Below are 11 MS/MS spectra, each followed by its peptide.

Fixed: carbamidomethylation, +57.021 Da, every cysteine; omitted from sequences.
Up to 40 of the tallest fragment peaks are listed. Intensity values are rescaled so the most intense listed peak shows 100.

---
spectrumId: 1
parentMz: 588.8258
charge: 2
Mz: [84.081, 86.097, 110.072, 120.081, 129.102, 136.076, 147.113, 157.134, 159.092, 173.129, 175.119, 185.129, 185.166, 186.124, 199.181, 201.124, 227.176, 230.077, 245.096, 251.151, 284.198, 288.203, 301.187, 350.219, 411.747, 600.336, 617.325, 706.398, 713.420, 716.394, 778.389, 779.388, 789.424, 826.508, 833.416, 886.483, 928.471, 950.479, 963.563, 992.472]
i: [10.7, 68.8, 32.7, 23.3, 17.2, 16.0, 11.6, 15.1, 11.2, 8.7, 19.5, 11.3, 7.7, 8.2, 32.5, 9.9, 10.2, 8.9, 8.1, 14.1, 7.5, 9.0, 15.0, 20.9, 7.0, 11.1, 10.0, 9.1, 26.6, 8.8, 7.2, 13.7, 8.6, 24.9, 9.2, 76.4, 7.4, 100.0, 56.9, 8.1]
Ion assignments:
- 950.479: y8
- 886.483: y8-64
- 86.097: Imm-L/I
- 199.181: a2
- 175.119: y1
- 227.176: b2
- 706.398: y6
- 288.203: y2
- 789.424: y7-64
Proposed sequence: LLPM(ox)SM(ox)LALR
Chance of being right: 90%
Next best: none
PTMs: oxidation on M4 and oxidation on M6
Elemental formula: C51H93N13O14S2
Protein: Translocation protein SEC62 (SMACR_01015, A0A8S8ZUW4)
Residues: 192-201
Residues whose order the peaks leave open: P3-M4, S5-A8

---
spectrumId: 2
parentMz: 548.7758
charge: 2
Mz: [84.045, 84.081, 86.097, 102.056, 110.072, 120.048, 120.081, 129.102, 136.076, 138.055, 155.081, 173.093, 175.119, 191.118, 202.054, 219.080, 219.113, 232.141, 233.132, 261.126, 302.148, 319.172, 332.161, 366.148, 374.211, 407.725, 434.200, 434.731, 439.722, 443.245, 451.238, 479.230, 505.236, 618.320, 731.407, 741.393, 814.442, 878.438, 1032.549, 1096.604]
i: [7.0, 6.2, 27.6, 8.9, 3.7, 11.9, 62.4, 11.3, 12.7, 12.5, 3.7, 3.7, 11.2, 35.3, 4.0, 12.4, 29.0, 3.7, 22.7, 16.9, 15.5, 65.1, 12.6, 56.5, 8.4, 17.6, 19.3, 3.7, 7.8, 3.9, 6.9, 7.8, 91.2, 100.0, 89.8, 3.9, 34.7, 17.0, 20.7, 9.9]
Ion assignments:
- 618.320: y6
- 505.236: y5
- 731.407: y7
- 319.172: y3
- 120.081: Imm-F
- 366.148: b3
- 191.118: a2
- 814.442: y8-64
- 219.113: b2
- 86.097: Imm-L/I
- 233.132: M(ox)L-28 internal
- 434.200: y4
- 407.725: y8-64^2+
- 878.438: y8
- 261.126: M(ox)L internal
- 302.148: y3-17
- 219.080: AM(ox) internal
- 175.119: y1
- 374.211: M(ox)LL internal
- 439.722: y8^2+
- 479.230: b4
- 451.238: a4
- 232.141: y2
Proposed sequence: FAM(ox)LLADSGR
Chance of being right: 99%
Next best: none
PTMs: oxidation on M3
Elemental formula: C47H77N13O15S
Protein: Band 7 domain-containing protein (SMACR_07504, A0A8S8ZGI3)
Residues: 124-133
Residues whose order the peaks leave open: F1-A2

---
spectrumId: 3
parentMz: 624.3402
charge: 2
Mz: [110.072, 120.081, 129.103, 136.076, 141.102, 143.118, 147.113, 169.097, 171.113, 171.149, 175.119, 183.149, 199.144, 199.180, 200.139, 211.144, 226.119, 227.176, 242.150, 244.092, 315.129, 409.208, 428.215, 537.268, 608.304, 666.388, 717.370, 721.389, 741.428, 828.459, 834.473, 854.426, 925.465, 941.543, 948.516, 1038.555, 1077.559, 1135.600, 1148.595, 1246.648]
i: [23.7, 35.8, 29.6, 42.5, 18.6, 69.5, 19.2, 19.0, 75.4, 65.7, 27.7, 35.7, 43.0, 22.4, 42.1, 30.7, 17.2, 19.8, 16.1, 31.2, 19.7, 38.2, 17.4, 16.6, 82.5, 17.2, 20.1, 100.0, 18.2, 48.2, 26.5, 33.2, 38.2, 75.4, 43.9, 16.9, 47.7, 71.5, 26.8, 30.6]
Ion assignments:
- 721.389: y6
- 608.304: y5
- 171.113: b2
- 143.118: a2
- 1077.559: y9
- 948.516: y8
- 409.208: y3
- 120.081: Imm-F
- 129.103: y1-18
- 1148.595: y10
- 834.473: y7
- 315.129: AEN internal
- 147.113: y1
- 428.215: AENI internal
- 537.268: y4
Proposed sequence: VAENILAQFDK
Chance of being right: 90%
Next best: none
PTMs: none
Elemental formula: C56H90N14O18
Protein: Mitochondrial phosphate carrier protein (SMACR_01187, A0A8S8ZVT5)
Residues: 199-209
Residues whose order the peaks leave open: F9-D10

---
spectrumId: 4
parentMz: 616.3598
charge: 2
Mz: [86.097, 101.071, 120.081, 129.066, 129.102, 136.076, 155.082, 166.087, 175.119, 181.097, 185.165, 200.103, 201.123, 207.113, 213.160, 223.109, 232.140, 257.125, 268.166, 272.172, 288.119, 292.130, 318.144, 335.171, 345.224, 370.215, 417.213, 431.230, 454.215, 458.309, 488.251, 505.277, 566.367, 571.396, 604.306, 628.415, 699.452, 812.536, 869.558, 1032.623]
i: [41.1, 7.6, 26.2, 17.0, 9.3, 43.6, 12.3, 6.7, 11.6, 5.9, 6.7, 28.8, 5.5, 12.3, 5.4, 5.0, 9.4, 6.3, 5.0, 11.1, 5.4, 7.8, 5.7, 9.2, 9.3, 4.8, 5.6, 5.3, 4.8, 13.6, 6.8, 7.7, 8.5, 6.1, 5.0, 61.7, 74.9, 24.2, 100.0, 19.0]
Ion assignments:
- 869.558: y9
- 699.452: y7
- 628.415: y6
- 136.076: Imm-Y
- 86.097: Imm-L/I
- 200.103: b3
- 812.536: y8
- 1032.623: y10
- 129.066: b2
- 458.309: y4
- 175.119: y1
- 232.140: y2
- 345.224: y3
- 292.130: AYG internal
- 101.071: a2
- 571.396: y5
- 604.306: b7
Proposed sequence: GAAYGLAGLILGR
Chance of being right: 99%
Next best: none
PTMs: none
Elemental formula: C56H94N16O15
Protein: eIF-2-alpha kinase activator GCN1 (SMACR_07644, A0A8S8ZWV6)
Residues: 1391-1403
Residues whose order the peaks leave open: G1-A2

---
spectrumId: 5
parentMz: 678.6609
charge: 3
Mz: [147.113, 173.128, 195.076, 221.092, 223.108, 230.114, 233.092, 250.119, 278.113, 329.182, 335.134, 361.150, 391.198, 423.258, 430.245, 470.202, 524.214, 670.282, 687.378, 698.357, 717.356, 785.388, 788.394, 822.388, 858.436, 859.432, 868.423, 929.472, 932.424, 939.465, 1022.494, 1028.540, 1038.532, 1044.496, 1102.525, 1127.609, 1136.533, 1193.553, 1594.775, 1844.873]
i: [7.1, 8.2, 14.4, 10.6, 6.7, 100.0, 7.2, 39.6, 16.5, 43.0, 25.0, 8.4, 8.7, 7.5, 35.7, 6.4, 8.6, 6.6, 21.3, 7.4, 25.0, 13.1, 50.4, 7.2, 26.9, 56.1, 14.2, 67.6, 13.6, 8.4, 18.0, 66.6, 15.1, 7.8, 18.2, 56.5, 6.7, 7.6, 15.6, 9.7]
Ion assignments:
- 250.119: a2
- 1102.525: y10
- 278.113: b2
- 1038.532: y10-64
- 868.423: y8-64
- 932.424: y8
- 785.388: y7
- 391.198: b3
- 698.357: y6
- 822.388: y15^2+
Proposed sequence: NYIANENLGIM(ox)SSAEHVR
Chance of being right: 90%
Next best: none
PTMs: oxidation on M11
Elemental formula: C85H136N26O30S
Protein: Uncharacterized protein (SMACR_02856, A0A8S8ZPR3)
Residues: 173-190
Residues whose order the peaks leave open: N1-Y2, A4-L8, G9-I10, S13-R18

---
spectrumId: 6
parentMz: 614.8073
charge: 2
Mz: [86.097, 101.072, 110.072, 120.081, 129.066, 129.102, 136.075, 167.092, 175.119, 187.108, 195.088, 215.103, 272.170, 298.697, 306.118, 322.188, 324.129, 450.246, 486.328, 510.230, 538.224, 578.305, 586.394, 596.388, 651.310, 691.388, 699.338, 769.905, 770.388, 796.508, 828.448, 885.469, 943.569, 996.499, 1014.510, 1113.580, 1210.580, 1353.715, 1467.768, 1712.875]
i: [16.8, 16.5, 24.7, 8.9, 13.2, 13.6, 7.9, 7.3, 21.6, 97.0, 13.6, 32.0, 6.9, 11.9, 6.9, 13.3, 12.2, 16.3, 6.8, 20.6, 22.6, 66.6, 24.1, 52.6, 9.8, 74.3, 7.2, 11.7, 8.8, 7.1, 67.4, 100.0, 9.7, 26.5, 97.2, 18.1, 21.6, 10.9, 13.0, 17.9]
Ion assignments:
- 885.469: y7
- 1014.510: y8
- 187.108: a2
- 691.388: y5
- 828.448: y6
- 578.305: y4
- 215.103: b2
- 996.499: y8-18
- 110.072: Imm-H
- 538.224: b5
- 175.119: y1
- 510.230: a5
- 1113.580: y9
- 86.097: Imm-L/I
- 101.072: Imm-Q
- 450.246: y3
- 195.088: GH internal
- 322.188: y2
- 324.129: EGH internal
- 651.310: b6
- 120.081: Imm-F
- 167.092: GH-28 internal
- 306.118: EGH-18 internal
Proposed sequence: DVEGHIQQFR
Chance of being right: 99%
Next best: none
PTMs: none
Elemental formula: C53H81N17O17
Protein: t-SNARE coiled-coil homology domain-containing protein (SMACR_07823, A0A8S8ZLB6)
Residues: 84-93
Residues whose order the peaks leave open: none

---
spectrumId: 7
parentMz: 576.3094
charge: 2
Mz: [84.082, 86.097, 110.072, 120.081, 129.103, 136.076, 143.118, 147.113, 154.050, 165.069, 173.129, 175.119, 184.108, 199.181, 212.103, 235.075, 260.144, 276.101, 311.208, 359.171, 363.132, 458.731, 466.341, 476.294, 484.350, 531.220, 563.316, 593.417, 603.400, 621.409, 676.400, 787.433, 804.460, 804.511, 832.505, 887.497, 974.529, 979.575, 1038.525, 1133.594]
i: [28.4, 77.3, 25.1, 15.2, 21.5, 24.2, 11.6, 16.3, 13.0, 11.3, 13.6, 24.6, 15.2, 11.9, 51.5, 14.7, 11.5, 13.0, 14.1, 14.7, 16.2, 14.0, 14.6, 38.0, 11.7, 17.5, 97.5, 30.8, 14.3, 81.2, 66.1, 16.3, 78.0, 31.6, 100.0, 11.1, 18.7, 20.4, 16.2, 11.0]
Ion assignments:
- 563.316: y5
- 804.460: y7
- 86.097: Imm-L/I
- 676.400: y6
- 175.119: y1
- 974.529: y9-64
- 787.433: y7-17
- 1038.525: y9
- 363.132: SM(ox)Q internal
- 173.129: a2
- 887.497: y8-64
Proposed sequence: ISM(ox)QLSTVTR
Chance of being right: 99%
Next best: none
PTMs: oxidation on M3
Elemental formula: C47H86N14O17S
Protein: GOLD domain-containing protein (SMACR_02646, A0A8S9A4K4)
Residues: 143-152
Residues whose order the peaks leave open: S2-M3, S6-T9

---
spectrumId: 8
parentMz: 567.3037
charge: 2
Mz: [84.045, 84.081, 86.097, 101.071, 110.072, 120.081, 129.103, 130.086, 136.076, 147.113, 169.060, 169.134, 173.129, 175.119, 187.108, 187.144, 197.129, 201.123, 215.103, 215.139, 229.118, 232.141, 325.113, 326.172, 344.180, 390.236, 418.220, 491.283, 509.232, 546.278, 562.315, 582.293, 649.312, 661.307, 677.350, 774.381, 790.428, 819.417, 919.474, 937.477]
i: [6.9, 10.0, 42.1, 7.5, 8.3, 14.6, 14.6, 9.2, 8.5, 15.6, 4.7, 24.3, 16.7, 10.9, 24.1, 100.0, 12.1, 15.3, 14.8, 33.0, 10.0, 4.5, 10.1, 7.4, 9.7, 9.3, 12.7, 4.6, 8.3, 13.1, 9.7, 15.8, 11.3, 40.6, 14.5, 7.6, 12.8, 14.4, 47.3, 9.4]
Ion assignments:
- 187.144: a2
- 919.474: y9
- 86.097: Imm-L/I
- 215.139: b2
- 147.113: y1
- 201.123: y2-17
- 129.103: y1-18
- 677.350: y7
- 790.428: y8
- 197.129: b2-18
- 229.118: LD internal
- 84.081: Imm-K-17
- 562.315: y6
- 344.180: b3
- 390.236: y4
- 130.086: y1-17
- 326.172: b3-18
- 84.045: Imm-E-18
- 491.283: y5
Proposed sequence: TLELDATTAAK
Chance of being right: 99%
Next best: none
PTMs: none
Elemental formula: C48H84N12O19
Protein: Uncharacterized protein (SMACR_12071, A0A8S8ZY69)
Residues: 1164-1174
Residues whose order the peaks leave open: T1-L2, T8-A10

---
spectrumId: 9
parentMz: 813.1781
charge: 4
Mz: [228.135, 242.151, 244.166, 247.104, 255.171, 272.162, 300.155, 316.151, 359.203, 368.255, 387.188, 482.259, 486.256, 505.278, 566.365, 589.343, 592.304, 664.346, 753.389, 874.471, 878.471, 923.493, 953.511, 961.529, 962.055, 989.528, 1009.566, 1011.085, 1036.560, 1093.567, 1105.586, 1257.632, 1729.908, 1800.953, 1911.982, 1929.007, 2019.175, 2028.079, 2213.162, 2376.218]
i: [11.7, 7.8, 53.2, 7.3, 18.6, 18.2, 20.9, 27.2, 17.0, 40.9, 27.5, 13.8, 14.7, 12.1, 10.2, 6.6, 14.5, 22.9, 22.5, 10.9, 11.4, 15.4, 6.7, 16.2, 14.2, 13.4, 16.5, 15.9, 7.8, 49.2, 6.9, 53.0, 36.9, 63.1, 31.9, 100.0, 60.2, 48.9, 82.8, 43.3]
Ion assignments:
- 1929.007: y18
- 2213.162: y21
- 1800.953: y17
- 244.166: y2
- 2028.079: y19
- 2376.218: y22
- 1729.908: y16
- 1911.982: y18-17
- 387.188: b4
- 316.151: b3
- 300.155: EVA internal
- 486.256: b5
- 228.135: QV internal
- 874.471: b9
- 242.151: AVA internal
Proposed sequence: SEVAVAGLFYGQVQASAEDVDKLSELLSVPK
Chance of being right: 90%
Next best: none
PTMs: none
Elemental formula: C145H233N35O49
Protein: Cyanate hydratase (cyn1, A0A8S9A359)
Residues: 46-76
Residues whose order the peaks leave open: S1-V3, A6-F9, G11-Q12, S16-V29, P30-K31

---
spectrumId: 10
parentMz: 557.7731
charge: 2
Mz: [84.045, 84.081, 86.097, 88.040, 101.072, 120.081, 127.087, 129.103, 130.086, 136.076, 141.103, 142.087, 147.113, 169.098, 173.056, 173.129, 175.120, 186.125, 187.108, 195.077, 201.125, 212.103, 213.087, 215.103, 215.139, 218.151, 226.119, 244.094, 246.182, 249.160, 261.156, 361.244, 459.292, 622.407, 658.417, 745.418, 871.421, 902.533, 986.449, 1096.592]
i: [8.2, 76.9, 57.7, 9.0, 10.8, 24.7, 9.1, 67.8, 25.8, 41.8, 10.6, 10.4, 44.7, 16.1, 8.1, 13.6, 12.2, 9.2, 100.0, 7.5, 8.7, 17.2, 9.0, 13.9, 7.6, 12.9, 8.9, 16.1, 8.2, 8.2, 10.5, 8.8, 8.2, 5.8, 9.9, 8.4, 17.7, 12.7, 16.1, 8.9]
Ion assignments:
- 84.081: Imm-K-17
- 129.103: y1-18
- 147.113: y1
- 130.086: y1-17
- 120.081: Imm-F
- 871.421: y7
- 986.449: y8
- 88.040: Imm-D
- 226.119: b2-18
- 246.182: y2
Proposed sequence: KDTFDDFVK
Chance of being right: 99%
Next best: none
PTMs: none
Elemental formula: C51H75N11O17
Protein: Protein disulfide-isomerase (SMACR_00384, A0A8S8ZR77)
Residues: 28-36
Residues whose order the peaks leave open: T3-F7

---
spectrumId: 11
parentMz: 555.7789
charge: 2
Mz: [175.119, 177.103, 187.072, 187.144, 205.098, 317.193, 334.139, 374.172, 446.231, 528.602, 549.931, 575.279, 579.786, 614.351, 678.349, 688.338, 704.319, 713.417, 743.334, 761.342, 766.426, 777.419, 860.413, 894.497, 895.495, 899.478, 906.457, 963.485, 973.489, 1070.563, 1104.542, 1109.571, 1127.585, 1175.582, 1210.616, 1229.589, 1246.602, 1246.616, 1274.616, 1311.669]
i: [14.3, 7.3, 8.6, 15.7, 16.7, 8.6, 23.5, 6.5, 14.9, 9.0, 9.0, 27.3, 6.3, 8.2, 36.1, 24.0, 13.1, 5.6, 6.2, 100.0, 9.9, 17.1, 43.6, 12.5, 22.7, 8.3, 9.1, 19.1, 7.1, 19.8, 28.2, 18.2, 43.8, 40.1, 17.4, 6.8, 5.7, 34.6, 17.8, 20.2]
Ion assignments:
- 678.349: y6
- 334.139: b3
- 963.485: y9
- 777.419: y7
- 205.098: b2
- 906.457: y8
- 899.478: y9-64
- 614.351: y6-64
- 177.103: a2
- 713.417: y7-64
Proposed sequence: FGEVGM(ox)DIVK
Chance of being right: 90%
Next best: none
PTMs: oxidation on M6
Elemental formula: C49H79N11O16S
Protein: Phospholipid/glycerol acyltransferase domain-containing protein (SMACR_07913, A0A8S8ZN72)
Residues: 584-593
Residues whose order the peaks leave open: G5-K10

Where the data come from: The analysed material came from Sordaria macrospora. Digestion was done with trypsin. Data were collected on Q Exactive HF. The software merged each recognised isotope cluster into one peak at charge 1.